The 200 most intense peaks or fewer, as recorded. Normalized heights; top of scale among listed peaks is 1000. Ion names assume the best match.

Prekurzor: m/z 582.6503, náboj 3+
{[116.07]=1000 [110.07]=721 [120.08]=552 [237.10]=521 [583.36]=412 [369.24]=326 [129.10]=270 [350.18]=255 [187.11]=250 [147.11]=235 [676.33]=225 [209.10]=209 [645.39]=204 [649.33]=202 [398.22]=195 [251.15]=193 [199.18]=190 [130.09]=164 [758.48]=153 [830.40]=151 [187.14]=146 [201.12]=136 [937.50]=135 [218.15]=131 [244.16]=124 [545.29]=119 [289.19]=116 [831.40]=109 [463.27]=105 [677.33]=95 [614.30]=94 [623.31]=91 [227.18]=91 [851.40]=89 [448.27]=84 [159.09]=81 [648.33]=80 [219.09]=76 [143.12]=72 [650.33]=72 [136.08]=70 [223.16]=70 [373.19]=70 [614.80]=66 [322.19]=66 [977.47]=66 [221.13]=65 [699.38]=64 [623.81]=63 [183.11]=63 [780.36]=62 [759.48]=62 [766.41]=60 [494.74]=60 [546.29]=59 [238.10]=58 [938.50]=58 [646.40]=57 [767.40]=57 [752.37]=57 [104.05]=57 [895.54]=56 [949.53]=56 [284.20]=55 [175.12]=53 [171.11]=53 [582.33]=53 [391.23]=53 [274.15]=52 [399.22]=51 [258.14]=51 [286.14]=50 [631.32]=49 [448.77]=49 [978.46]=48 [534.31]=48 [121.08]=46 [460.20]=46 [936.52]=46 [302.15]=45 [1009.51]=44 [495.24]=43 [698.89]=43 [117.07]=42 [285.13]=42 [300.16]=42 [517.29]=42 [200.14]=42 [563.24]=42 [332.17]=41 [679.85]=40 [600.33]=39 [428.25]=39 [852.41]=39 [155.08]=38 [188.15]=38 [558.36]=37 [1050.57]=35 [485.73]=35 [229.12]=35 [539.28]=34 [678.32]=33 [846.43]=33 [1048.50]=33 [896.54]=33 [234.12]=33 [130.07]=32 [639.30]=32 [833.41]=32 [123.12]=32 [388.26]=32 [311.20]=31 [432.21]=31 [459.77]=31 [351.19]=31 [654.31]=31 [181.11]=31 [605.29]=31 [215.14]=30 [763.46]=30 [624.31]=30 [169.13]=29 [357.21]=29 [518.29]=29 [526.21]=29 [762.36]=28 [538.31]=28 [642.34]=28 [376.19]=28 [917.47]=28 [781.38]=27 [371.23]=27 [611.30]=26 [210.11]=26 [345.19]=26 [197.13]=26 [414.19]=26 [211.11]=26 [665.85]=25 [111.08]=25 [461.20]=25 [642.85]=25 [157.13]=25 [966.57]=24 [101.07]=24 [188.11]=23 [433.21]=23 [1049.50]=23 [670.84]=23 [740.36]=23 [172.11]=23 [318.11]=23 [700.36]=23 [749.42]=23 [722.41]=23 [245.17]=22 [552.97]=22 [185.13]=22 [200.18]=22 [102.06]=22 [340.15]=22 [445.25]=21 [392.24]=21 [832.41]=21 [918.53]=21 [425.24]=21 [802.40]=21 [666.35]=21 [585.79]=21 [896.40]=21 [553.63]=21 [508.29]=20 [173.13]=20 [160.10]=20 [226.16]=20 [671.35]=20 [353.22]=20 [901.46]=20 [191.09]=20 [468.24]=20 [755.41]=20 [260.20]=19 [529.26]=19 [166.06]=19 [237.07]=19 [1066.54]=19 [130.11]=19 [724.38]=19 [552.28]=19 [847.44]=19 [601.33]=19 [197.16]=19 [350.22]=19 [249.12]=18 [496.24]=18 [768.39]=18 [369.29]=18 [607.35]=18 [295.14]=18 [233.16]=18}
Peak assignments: 147.11 y1 +K, 218.15 y2 +A, 289.19 y3 +A, 388.26 y4 +V, 558.36 y6 +GL, 645.39 y7 +S, 758.48 y8 +I, 895.54 y9 +H, 448.27 y9(2+), 966.57 y10 +A, 642.34 y13(2+) +ADM, 698.89 y14(2+) +L, 237.10 b2 +(fo)-AH, 350.18 b3 +L, 463.27 b4 +L, 534.31 b5 +A, 649.33 b6 +D, 780.36 b7 +M, 851.40 b8 +A, 494.74 b9(2+) +H, 623.31 b12(2+) +ISG, 679.85 b13(2+) +L, 129.10 y1-H2O, 130.09 y1-NH3, 200.14 y2-H2O, 201.12 y2-NH3, 371.23 y4-NH3, 949.53 y10-NH3, 219.09 b2-H2O, 332.17 b3-H2O, 445.25 b4-H2O, 631.32 b6-H2O, 762.36 b7-H2O, 833.41 b8-H2O, 485.73 b9-H2O(2+), 585.79 b11-H2O(2+), 614.30 b12-H2O(2+), 670.84 b13-H2O(2+), 209.10 a2, 322.19 a3, 752.37 a7, 143.12 int GL-CO, 157.13 int LA-CO, 171.11 int GL, 185.13 int LA, 199.18 int LL-CO, 223.16 int HL-CO, 227.18 int LL, 251.15 int HL, 258.14 int ISG, 284.20 int LVA, 300.16 int LAD, 318.11 int ADM, 340.15 int MAH, 357.21 int SGLV, 104.05 imm. M, 110.07 imm. H, 111.08 imm. H+i, 130.11 y1-H2O+i, 200.18 int LL-CO+i, 210.11 a2+i, 238.10 b2+i, 351.19 b3+i, 495.24 b9(2+)+i, 614.80 b12-H2O(2+)+i, 623.81 b12(2+)+i, 624.31 b12(2+)+2i, 642.85 y13(2+)+i, 646.40 y7+i, 650.33 b6+i, 759.48 y8+i, 852.41 b8+i, 896.54 y9+i
Ranked matches:
1. (fo)-AHLLADMAHISGLVAAK (confidence 85%)
2. other (confidence 15%)
Modified residues: formylation on the N-terminus | Chemical formula: C77H128N22O22S | Precursor error: -0.2 ppm | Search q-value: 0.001 | Protein match: Serine hydroxymethyltransferase, mitochondrial (SHMT2, P34897) | Position in protein: 246-262 | Organism: Homo sapiens | Precursor neutral mass: 1744.929 Da

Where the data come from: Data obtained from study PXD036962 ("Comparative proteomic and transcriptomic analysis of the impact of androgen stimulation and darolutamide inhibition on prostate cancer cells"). The origin of the sample is Homo sapiens. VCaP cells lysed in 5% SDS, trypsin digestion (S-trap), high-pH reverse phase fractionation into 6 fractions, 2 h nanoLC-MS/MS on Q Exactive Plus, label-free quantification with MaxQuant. The sample: strain: VCaP; material: prostate cancer cell line. Peptides were produced with trypsin as the protease. The mass spectrometer used was Q Exactive Plus, with HCD as the fragmentation method.